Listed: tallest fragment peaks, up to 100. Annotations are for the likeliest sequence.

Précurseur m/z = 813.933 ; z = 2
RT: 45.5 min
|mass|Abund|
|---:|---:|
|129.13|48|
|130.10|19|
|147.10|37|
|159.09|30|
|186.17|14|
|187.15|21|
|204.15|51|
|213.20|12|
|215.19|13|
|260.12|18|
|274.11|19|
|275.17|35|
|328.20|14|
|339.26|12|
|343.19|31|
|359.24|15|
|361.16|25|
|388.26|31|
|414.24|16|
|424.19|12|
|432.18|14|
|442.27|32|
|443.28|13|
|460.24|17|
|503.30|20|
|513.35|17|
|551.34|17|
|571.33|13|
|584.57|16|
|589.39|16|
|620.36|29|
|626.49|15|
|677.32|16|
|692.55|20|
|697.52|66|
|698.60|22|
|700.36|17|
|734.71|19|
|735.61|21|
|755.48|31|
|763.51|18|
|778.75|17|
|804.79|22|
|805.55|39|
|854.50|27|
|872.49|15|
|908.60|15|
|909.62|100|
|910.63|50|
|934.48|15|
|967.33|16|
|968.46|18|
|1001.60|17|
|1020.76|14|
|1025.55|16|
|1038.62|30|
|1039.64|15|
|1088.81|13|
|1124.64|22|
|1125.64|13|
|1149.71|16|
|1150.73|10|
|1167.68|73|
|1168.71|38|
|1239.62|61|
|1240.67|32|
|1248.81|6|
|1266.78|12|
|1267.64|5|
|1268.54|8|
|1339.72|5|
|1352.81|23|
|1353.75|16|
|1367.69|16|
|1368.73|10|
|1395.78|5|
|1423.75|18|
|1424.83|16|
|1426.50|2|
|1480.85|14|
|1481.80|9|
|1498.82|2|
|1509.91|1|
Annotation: 147.10 is y1, 260.12 is y2, 359.24 is y3, 697.52 is y6, 909.62 is y8, 1038.62 is y9, 1167.68 is y10, 584.57 is y10^2, 1266.78 is y11, 1353.75 is y12, 677.32 is y12^2, 159.09 is b2, 274.11 is b3, 361.16 is b4, 460.24 is b5, 589.39 is b6, 1268.54 is b12, 1367.69 is b13, 1480.85 is b14, 129.13 is y1-18, 1149.71 is y10-18, 1248.81 is y11-18, 343.19 is b4-18, 442.27 is b5-18, 571.33 is b6-18, 700.36 is b7-18, 432.18 is a5, 1339.72 is a13, 443.28 is b5-18 isotope, 698.60 is y6 isotope, 910.63 is y8 isotope, 1039.64 is y9 isotope, 1150.73 is y10-18 isotope, 1168.71 is y10 isotope, 1267.64 is y11 isotope, 1368.73 is b13 isotope, 1481.80 is b14 isotope
Likeliest peptide: SADSVEEPDPLKVIK
Chance of being right: 99%
Alternative assignments: none
Formula: C71H119N17O26; Calculated mass: 1625.8512 Da; Matched intensity: 50%; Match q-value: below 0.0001; Taxon: Mus musculus; Order not fixed by the main ion series: S1-A2, P8-D9, P10-K12

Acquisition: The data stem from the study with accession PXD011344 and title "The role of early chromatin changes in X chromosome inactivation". Species sampled: Mus musculus. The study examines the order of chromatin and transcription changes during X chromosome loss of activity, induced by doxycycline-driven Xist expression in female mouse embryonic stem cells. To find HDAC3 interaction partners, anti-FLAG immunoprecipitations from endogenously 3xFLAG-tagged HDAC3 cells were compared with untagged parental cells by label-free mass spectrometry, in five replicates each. Sample conditions: strain: TX1072 female embryonic stem cell line or derived clone; material: embryonic stem cell nuclear extract; extract: anti-FLAG immunoprecipitation, on-bead digest. The digest was prepared with trypsin. MS instrument: Orbitrap Fusion | fragmentation: HCD. Expect fragment mass errors of up to 0.5 m/z.